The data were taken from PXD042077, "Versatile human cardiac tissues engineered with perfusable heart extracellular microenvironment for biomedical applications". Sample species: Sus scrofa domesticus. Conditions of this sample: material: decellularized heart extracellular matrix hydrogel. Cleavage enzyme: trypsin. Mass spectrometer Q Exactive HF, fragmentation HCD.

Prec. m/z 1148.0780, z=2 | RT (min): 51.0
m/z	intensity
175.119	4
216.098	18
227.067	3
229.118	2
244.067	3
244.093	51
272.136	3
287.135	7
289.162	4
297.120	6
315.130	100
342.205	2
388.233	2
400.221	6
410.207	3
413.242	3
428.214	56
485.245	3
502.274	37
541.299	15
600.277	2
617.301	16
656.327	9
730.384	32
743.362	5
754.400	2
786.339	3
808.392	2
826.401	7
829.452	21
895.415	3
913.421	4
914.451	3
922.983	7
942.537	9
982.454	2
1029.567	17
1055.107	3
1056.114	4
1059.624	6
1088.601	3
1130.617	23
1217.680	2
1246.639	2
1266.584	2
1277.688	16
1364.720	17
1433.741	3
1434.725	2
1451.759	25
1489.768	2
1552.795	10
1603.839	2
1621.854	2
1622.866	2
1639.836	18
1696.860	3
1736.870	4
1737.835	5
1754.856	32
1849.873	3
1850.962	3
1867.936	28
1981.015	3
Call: (cam)-DAAIIDSTSSFTSLVLDNVNR, probability 70%
Neutral mass: 2294.141 Da
Annotation: 175.119 (y1) | 289.162 (y2) | 388.233 (y3) | 502.274 (y4) | 617.301 (y5) | 730.384 (y6) | 829.452 (y7) | 942.537 (y8) | 1029.567 (y9) | 1130.617 (y10) | 1277.688 (y11) | 1364.720 (y12) | 1451.759 (y13) | 1552.795 (y14) | 1639.836 (y15) | 1754.856 (y16) | 1867.936 (y17) | 1981.015 (y18) | 244.093 (b2) | 315.130 (b3) | 428.214 (b4) | 541.299 (b5) | 656.327 (b6) | 743.362 (b7) | 1266.584 (b12) | 272.136 (y2-NH3) | 485.245 (y4-NH3) | 600.277 (y5-NH3) | 1433.741 (y13-H2O) | 1434.725 (y13-NH3) | 1737.835 (y16-NH3) | 297.120 (b3-H2O) | 410.207 (b4-H2O) | 826.401 (b8-H2O) | 913.421 (b9-H2O) | 216.098 (a2) | 287.135 (a3) | 400.221 (a4) | 229.118 (int. ID) | 342.205 (int. IID) | 413.242 (int. AIID)